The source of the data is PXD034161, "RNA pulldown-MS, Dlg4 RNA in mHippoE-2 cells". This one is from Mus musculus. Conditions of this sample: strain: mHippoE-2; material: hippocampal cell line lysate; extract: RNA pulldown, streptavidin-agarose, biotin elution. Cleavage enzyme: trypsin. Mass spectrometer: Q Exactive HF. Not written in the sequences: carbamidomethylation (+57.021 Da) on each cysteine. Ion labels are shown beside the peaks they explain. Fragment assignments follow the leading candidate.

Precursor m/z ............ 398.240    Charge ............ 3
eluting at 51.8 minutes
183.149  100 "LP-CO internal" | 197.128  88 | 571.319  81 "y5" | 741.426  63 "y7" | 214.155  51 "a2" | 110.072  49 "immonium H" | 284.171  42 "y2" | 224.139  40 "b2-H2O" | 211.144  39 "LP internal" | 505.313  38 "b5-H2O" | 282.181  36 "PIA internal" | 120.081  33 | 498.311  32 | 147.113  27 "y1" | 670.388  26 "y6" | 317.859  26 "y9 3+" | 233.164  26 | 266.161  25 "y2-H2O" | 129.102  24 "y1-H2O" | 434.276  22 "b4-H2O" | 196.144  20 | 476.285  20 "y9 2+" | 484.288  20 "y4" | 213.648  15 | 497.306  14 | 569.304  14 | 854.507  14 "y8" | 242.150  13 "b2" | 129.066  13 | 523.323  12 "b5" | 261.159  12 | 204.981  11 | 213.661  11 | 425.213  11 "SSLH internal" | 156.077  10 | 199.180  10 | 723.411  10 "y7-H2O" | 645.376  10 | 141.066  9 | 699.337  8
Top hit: QLPIAVSSLHK - almost certain, 99%
Modifications: none
Calculated mass: 1191.6976 Da
Bond coverage: 8 of 10
Observed mass: 1191.698 Da
Residues whose order the peaks leave open: Q1-L2, S8-L9